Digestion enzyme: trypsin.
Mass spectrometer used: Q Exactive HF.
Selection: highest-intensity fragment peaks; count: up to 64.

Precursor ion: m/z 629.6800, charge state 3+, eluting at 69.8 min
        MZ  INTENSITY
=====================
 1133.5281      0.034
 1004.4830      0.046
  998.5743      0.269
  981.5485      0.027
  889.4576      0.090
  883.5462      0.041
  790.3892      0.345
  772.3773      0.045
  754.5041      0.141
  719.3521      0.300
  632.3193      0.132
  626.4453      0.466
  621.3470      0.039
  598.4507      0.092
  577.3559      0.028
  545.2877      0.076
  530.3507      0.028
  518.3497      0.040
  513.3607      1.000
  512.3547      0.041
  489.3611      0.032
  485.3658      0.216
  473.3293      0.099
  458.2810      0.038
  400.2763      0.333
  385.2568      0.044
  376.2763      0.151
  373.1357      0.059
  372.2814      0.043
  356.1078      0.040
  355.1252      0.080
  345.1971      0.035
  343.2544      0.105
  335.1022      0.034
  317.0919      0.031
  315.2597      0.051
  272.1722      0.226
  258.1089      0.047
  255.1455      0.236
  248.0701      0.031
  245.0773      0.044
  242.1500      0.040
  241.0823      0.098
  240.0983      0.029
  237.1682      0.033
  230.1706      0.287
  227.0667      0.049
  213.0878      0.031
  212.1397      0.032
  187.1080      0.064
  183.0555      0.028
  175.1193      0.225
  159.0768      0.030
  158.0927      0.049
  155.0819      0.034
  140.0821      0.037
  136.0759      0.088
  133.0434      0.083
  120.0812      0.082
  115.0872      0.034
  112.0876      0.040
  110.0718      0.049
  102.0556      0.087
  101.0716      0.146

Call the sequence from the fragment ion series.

The precursor ion (m/z 629.6800, charge 3+) has a neutral mass of 1886.018 Da.

y ladder, starting at 19.018 for water plus a proton, read from the C-terminus:
y1 175.1193: +156.1015 = R
y2 272.1722: +97.0529 = P
y3 385.2568: +113.0846 = L/I
y4 545.2877: +160.0309 = C(+57.02)
y5 632.3193: +87.0316 = S
y6 719.3521: +87.0328 = S
y7 790.3892: +71.0371 = A
y8 889.4576: +99.0684 = V
y9 1004.4830: +115.0254 = D
y10 1133.5281: +129.0451 = E
Interval from the last y ion to the full peptide (MH+): 753.50 = a gap, left open

b series, N-terminal end first, starting from the mass of a proton (1.007):
b1 343.2544: +342.2471 = L/I with the terminal +229.16
b2 400.2763: +57.0219 = G
b3 513.3607: +113.0844 = L/I
b4 626.4453: +113.0846 = L/I
b5 754.5041: +128.0588 = Q
b6 883.5462: +129.0421 = E
b7 998.5743: +115.0281 = D

[TMT6plex]-LGLIQEDVASSC[Carbamidomethyl]IPR is the matched peptide, and its calculated mass is 1886.013 Da. The steps do not tell L from I, so the letters chosen there are not shown by the ladders.

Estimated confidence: confident, 99%
Assignments: imm(Q) at 101.07; imm(E) at 102.06; imm(R-NH3) at 112.09; imm(C(cam)) at 133.04; y1-NH3 at 158.09; AS internal at 159.08; y1 at 175.12; ED-H2O internal at 227.07; cleaved tag at 230.17; QE-H2O internal at 240.10; IQ internal at 242.15; ED internal at 245.08; SC[Carbamidomethyl] internal at 248.07; y2-NH3 at 255.15; QE internal at 258.11; y2 at 272.17; a1 at 315.26; SSC[Carbamidomethyl]-H2O internal at 317.09; SSC[Carbamidomethyl] internal at 335.10; b1 at 343.25; QED-H2O internal at 355.13; a2 at 372.28; QED internal at 373.14; y3 at 385.26; b2 at 400.28; a3 at 485.37; b3 at 513.36; y4 at 545.29; a4 at 598.45; b4 at 626.45; y5 at 632.32; y6 at 719.35; b5 at 754.50; y7-H2O at 772.38; y7 at 790.39; b6 at 883.55; y8 at 889.46; b7-NH3 at 981.55; b7 at 998.57; y9 at 1004.48; y10 at 1133.53